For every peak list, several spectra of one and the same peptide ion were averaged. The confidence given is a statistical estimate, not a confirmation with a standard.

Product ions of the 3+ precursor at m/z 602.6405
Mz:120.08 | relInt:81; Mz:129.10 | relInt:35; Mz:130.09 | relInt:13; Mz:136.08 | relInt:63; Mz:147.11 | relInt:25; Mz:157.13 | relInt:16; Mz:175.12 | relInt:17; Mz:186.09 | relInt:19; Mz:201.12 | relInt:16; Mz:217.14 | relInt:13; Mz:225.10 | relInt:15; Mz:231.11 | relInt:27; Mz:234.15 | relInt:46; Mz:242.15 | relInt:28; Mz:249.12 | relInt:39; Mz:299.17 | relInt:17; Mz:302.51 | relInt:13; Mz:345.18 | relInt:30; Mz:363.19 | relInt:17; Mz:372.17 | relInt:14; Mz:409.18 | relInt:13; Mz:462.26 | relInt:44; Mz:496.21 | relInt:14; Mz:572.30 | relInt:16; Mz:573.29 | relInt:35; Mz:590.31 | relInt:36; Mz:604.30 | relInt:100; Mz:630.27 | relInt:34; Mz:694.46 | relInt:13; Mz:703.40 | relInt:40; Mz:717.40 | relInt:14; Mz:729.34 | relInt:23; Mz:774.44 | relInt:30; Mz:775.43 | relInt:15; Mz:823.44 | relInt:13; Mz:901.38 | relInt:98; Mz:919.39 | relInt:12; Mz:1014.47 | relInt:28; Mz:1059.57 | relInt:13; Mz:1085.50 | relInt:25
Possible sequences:
1. EFFSHVGDIALQVESK	99%
Elemental formula: C82H124N20O26 | Calculated mass: 1804.8996 Da | Explained intensity: 68% | Residues the ladder does not order: E1-V6, G7-D8
Fragment matches: 120.08 [immonium F]; 129.10 [y1-H2O]; 130.09 [y1-NH3]; 147.11 [y1]; 225.10 [internal SH]; 234.15 [y2]; 242.15 [internal LQ]; 249.12 [a2]; 345.18 [y3-H2O]; 363.19 [y3]; 372.17 [internal FSH]; 409.18 [internal HVGD]; 462.26 [y4]; 572.30 [y5-H2O]; 573.29 [y5-NH3]; 590.31 [y5]; 630.27 [b5-H2O]; 703.40 [y6]; 729.34 [b6-H2O]; 774.44 [y7]; 901.38 [b8-H2O]; 919.39 [b8]; 1014.47 [b9-H2O]; 1059.57 [y10]; 1085.50 [b10-H2O]

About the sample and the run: Derived from Escherichia coli. Note that fragmentation was by HCD.